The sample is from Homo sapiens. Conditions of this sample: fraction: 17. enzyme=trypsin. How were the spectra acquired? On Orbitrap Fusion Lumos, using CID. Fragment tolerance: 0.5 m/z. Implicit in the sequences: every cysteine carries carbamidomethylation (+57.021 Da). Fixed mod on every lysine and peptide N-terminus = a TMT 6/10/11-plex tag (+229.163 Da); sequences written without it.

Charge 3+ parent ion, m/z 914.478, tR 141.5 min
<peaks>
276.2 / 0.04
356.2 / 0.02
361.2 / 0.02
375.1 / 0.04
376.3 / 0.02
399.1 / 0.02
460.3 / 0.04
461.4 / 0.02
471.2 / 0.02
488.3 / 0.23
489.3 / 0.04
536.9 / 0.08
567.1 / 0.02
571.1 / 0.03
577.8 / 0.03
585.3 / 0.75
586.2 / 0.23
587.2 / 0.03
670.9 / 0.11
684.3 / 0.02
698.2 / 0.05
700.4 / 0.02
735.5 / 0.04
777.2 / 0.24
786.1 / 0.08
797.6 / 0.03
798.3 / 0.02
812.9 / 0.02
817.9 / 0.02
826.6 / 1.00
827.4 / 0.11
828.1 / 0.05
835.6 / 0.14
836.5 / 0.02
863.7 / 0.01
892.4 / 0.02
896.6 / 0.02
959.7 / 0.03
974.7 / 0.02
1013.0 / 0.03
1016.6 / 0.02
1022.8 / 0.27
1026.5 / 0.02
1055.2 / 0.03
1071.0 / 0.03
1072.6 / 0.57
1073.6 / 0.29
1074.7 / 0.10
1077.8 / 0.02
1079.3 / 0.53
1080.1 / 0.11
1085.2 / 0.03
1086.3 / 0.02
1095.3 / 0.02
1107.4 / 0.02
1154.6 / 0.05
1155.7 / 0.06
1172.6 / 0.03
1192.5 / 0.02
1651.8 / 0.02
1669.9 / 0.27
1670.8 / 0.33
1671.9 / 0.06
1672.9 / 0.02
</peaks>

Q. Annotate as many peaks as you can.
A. {"y2": 276.2, "b1": 361.2, "y4-NH3": 471.2, "y4": 488.3, "y4+i": 489.3, "y9²⁺": 536.9, "y5": 585.3, "b9²⁺": 670.9, "b10²⁺": 735.5, "b11-H2O²⁺": 777.2, "b11²⁺": 786.1, "b12-H2O²⁺": 826.6, "b12²⁺": 835.6, "b15²⁺": 1022.8, "y9": 1072.6, "y9+i": 1073.6, "b16²⁺": 1079.3, "b8": 1154.6, "b12": 1669.9, "b12+i": 1670.8}

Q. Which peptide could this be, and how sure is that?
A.
- MPIINNLEWETVPNYLPPDTR [very high]

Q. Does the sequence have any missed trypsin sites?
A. No site was missed.

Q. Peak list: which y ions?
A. y2, y4, y5 and y9.

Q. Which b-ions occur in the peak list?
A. b1, b8, b9, b10, b11, b12, b15 and b16.